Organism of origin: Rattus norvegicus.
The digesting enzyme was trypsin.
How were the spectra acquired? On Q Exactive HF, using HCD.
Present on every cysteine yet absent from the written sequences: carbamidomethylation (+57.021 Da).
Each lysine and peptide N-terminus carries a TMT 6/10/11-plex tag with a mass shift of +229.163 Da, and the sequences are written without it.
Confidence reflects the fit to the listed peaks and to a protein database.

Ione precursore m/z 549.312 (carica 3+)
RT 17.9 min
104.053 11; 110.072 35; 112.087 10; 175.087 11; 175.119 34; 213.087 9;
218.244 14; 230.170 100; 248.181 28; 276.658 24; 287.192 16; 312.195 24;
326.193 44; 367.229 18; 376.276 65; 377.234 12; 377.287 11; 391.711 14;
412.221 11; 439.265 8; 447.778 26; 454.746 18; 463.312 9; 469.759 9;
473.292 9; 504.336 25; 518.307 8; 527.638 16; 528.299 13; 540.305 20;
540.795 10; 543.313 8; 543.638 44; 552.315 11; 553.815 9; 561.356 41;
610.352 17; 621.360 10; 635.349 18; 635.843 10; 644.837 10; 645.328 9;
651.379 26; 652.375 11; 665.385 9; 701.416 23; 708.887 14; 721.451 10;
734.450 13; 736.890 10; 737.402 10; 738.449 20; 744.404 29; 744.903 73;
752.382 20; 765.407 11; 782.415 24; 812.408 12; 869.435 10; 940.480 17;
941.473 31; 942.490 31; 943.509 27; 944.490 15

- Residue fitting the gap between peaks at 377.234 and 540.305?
  With a residue mass of 163.063, tyrosine (Y) matches the gap of 163.071.

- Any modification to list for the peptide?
  No reportable modification.

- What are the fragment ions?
  376.276 (y1) | 504.336 (y2) | 738.449 (y4) | 447.778 (y5^2) | 553.815 (y7^2) | 635.349 (y8^2) | 377.234 (b1) | 540.305 (b2) | 752.382 (b4) | 454.746 (b5^2) | 439.265 (y5-NH3^2) | 543.313 (precursor-H2O^3) | 543.638 (precursor-NH3^3) | 110.072 (immonium H) | 112.087 (immonium R-NH3) | 230.170 (cleaved tag)

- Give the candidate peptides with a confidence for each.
  FYPDRPHQK, probability 0.99